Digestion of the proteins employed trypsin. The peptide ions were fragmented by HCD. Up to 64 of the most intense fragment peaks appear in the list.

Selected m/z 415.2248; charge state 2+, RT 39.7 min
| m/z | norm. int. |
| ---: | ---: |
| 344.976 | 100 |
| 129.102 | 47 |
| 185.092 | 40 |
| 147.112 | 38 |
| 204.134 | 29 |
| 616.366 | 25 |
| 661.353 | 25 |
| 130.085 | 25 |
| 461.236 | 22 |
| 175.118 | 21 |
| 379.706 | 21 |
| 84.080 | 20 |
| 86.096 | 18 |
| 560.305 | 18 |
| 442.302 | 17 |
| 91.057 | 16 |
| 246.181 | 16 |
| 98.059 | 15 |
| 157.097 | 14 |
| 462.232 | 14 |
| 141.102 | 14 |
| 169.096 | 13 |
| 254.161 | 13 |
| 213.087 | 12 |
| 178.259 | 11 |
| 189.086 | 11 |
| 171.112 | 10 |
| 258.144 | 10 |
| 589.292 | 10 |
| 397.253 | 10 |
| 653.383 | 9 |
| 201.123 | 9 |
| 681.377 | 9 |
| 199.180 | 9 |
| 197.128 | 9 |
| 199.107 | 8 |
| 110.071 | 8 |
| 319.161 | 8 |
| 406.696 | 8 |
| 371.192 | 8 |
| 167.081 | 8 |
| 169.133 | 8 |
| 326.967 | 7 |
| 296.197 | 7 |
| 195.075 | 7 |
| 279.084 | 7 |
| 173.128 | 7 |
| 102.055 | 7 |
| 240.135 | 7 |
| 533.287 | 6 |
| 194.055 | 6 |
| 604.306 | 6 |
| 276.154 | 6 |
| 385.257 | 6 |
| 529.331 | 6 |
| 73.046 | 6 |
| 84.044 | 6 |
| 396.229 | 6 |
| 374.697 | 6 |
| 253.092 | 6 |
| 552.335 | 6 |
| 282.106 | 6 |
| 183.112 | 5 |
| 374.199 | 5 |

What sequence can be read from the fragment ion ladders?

Precursor record: m/z 415.2248 | charge 2+ | neutral mass 828.435 Da.

y series, C-terminal residue first, counted from water plus a proton (19.018):
y1 147.112: +128.094 = K
y2 204.134: +57.022 = G
y3 319.161: +115.027 = D
y5 461.236: +142.075 = tentatively A + A
y6 560.305: +99.069 = V
y7 661.353: +101.048 = T
Last y ion to MH+: 168.09 = a mass that would fit A + P

These steps get as far as {168.09}TV{142.075}DGK, leaving the gaps open.

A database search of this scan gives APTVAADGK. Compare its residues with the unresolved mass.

168.09 = AP (calculated 168.090)
142.075 = AA (calculated 142.074)
Whole peptide: calculated 828.434 Da, measured 828.435.

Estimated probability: 99%
Assignments: {"147.112": "y1", "204.134": "y2", "319.161": "y3", "461.236": "y5", "560.305": "y6", "661.353": "y7", "379.706": "y8^2", "169.096": "b2", "129.102": "y1-18", "130.085": "y1-17", "371.192": "y8-17^2", "141.102": "a2", "84.080": "K-17 immonium"}